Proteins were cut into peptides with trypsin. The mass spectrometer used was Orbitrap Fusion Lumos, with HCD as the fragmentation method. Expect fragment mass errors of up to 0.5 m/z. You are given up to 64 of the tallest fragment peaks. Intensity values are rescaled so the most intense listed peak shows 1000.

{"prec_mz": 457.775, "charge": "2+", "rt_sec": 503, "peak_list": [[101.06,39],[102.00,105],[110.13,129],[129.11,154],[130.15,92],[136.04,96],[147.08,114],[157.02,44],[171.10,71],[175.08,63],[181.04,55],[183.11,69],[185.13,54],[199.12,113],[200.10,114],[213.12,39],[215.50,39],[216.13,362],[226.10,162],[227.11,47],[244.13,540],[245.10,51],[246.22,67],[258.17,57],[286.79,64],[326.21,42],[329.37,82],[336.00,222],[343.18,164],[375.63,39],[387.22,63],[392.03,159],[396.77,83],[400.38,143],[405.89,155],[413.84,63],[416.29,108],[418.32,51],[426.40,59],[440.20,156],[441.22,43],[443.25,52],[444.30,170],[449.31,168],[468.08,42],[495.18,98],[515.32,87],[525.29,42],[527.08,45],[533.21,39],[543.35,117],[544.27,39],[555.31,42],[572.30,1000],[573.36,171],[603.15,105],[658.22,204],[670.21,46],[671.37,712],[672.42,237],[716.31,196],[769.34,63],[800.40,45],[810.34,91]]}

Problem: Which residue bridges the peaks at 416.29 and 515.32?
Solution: Subtraction gives 99.03, which matches the residue mass of valine (V) (99.07).

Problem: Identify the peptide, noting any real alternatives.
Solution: NEVGVLRK [almost certain]

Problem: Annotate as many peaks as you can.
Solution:
* 147.08 = y1 +K
* 416.29 = y3 +LR
* 515.32 = y4 +V
* 258.17 = y4²⁺
* 572.30 = y5 +G
* 286.79 = y5²⁺
* 671.37 = y6 +V
* 800.40 = y7 +E
* 244.13 = b2 +NE
* 343.18 = b3 +V
* 129.11 = y1-H2O
* 555.31 = y5-NH3
* 226.10 = b2-H2O
* 326.21 = b3-NH3
* 216.13 = a2
* 573.36 = y5+i
* 672.42 = y6+i

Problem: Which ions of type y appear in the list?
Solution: y1, y3, y4, y5, y6 and y7.

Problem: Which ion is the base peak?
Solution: The ion at m/z 572.30 is y5, corresponding to the last 5 residues (GVLRK), charge 1+.